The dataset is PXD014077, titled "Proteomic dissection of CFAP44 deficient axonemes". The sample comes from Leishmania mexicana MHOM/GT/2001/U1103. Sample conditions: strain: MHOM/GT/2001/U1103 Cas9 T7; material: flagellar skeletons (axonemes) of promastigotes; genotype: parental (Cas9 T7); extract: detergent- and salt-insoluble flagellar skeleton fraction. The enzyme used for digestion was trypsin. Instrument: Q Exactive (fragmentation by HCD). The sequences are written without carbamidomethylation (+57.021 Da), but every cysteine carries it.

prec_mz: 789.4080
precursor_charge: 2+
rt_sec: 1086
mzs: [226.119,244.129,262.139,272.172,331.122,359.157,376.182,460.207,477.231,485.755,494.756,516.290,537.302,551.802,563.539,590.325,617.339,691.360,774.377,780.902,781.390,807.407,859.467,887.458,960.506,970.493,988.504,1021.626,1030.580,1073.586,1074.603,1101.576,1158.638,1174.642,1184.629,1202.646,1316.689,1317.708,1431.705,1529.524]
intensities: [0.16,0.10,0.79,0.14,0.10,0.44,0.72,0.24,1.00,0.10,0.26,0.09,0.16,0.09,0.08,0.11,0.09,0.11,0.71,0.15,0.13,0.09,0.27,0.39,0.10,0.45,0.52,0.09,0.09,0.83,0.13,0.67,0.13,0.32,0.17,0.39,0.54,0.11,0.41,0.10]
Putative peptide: SSGKREEITITNDK (confidence 99%)
Chemical formula: C64H112N20O26
Theoretical neutral mass: 1576.8057 Da
Share of listed intensity explained: 78%
Bond coverage: 8 of 13
Taxon: Leishmania mexicana
Measured neutral mass: 1576.801 Da
Residues whose order the peaks leave open: S1-R5
Ion assignments: 262.139 = y2+; 376.182 = y3+; 477.231 = y4+; 691.360 = y6+; 516.290 = b5+; 774.377 = b7+; 887.458 = b8+; 988.504 = b9+; 494.756 = b9++; 1101.576 = b10+; 1202.646 = b11+; 1316.689 = b12+; 1431.705 = b13+; 244.129 = y2-H2O+; 359.157 = y3-NH3+; 460.207 = y4-NH3+; 970.493 = b9-H2O+; 485.755 = b9-H2O++; 1184.629 = b11-H2O+; 859.467 = a8+; 960.506 = a9+; 1174.642 = a11+; 780.902 = precursor-NH3++; 331.122 = internal TND